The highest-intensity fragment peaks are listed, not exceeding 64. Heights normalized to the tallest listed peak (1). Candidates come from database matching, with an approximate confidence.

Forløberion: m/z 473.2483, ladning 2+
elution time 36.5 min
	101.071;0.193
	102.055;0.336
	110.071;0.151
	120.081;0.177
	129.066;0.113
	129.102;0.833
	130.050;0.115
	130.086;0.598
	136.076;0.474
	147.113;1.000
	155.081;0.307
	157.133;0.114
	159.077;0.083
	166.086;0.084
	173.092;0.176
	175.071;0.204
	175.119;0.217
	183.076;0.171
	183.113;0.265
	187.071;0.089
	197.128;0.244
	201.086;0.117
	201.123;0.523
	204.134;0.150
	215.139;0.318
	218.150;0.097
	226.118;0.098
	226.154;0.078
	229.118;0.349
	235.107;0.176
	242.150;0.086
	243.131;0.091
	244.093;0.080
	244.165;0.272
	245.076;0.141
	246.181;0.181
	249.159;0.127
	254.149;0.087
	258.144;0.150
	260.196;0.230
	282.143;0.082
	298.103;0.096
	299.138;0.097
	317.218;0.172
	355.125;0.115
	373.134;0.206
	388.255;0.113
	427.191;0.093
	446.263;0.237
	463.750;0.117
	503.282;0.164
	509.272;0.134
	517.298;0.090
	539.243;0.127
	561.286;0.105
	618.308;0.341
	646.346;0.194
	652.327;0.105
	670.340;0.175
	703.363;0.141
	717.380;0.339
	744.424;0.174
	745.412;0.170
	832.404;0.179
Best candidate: IGEEEIQK (confidence 80%)
Measured neutral mass: 944.482 Da
Interpreted peaks: 101.071 is imm(Q), 102.055 is imm(E), 129.102 is y1-18, 130.086 is y1-17, 147.113 is y1, 258.144 is y2-17, 282.143 is b3-18, 388.255 is y3, 517.298 is y4, 646.346 is y5, 832.404 is y7

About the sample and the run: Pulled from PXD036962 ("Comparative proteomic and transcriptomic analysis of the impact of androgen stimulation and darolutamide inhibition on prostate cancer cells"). The sample was sourced from Homo sapiens. Experimental condition: strain: VCaP; material: prostate cancer cell line. The peptides come from proteins digested with trypsin. The instrument was Q Exactive Plus, and the fragmentation method was HCD.